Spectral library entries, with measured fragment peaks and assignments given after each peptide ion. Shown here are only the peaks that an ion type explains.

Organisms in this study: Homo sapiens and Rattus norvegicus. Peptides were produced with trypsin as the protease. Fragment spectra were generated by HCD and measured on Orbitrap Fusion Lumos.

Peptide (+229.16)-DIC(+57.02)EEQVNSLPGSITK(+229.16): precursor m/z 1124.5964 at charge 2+
101.071	3	immonium Q
155.083	6	int(PG)
202.083	3	int(NS)
214.120	4	int(VN)
224.104	7	int(PGS-H2O)
230.172	73	intact tag
242.115	12	int(PGS)
290.082	8	int(C(+57.02)E)
345.199	100	b1
355.200	7	int(SLPG)
376.278	41	y1
419.125	7	int(C(+57.02)EE)
430.290	15	a2
458.285	30	b2
477.326	48	y2
590.322	16	a3
590.410	6	y3
618.316	29	b3
677.446	11	y4
719.362	16	a4
734.467	7	y5
747.359	39	b4
813.506	8	y6-H2O
831.518	70	y6
848.408	24	a5
876.401	39	b5
976.467	19	a6
977.471	19	a6 isotope
1004.462	50	b6
1075.535	4	a7
1076.545	5	a7 isotope
1103.530	16	b7
1104.536	22	b7 isotope
1217.576	15	b8
1286.595	10	b9-H2O
1304.609	5	b9
1305.608	8	b9 isotope
Match confidence: 0.99

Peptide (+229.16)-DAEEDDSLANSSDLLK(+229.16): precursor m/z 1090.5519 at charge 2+
230.172	100	intact tag
345.199	50	b1
376.278	59	y1
388.242	11	a2
416.237	19	b2
489.363	20	y2
517.285	15	a3
545.280	23	b3
602.448	26	y3
646.329	6	a4
674.322	14	b4
789.352	30	b5
904.380	45	b6
963.416	7	a7
973.402	15	b7-H2O
991.411	35	b7
1005.587	5	y7
1076.499	9	a8
1077.504	10	a8 isotope
1086.488	9	b8-H2O
1104.497	17	b8
1175.537	9	b9
1289.574	5	b10
Match confidence: 0.99

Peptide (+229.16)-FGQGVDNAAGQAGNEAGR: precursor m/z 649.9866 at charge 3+
101.072	6	immonium Q
112.088	6	immonium R-NH3
157.098	4	int(GV)
158.094	16	y1-NH3
172.073	5	int(GN)
175.120	47	y1
186.089	18	int(GQ)
215.116	5	y2-NH3
230.079	20	int(DN)
230.172	41	intact tag
232.142	11	y2
244.095	4	int(NE)
257.127	9	int(NAA)
272.127	5	int(GVD)
286.154	5	y3-NH3
301.117	16	int(DNA)
303.180	24	y3
349.247	5	a1
372.155	7	int(DNAA)
377.242	13	b1
392.692	5	y8-H2O++
432.224	8	y4
434.264	15	b2
534.328	9	a3
546.268	6	y5
562.323	38	b3
586.263	5	y6-NH3
591.351	5	a4
602.319	13	b4-NH3
603.290	53	y6
619.346	100	b4
674.328	55	y7
690.420	21	a5
701.388	7	b5-NH3
718.415	40	b5
785.360	9	y8-NH3
802.387	10	y8
833.443	62	b6
842.383	9	y9-NH3
859.409	65	y9
930.448	38	y10
947.487	39	b7
990.530	6	a8
1001.487	7	y11
1018.525	12	b8
1089.561	4	b9
1146.583	4	b10
Match confidence: 0.99